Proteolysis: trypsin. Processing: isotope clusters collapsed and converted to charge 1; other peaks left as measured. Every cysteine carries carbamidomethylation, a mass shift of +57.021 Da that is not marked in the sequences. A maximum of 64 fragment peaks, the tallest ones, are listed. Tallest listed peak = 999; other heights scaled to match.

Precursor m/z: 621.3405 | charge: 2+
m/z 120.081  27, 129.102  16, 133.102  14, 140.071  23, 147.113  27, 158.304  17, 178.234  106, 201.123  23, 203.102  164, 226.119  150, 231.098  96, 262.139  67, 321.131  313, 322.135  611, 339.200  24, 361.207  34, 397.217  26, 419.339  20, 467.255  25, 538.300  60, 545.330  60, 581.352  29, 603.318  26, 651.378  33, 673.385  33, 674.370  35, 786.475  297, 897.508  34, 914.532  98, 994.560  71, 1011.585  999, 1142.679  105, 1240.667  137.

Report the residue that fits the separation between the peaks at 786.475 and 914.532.
Gap: 128.057 | Match: glutamine (Q) | Residue mass: 128.059

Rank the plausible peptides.
1. TEPQLQALVDK | very high

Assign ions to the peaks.
129.102 y1-H2O
147.113 y1
203.102 a2
226.119 internal PQ
231.098 b2
262.139 y2
361.207 y3
538.300 internal PQLQA
545.330 y5
673.385 y6
786.475 y7
897.508 y8-NH3
914.532 y8
994.560 y9-NH3
1011.585 y9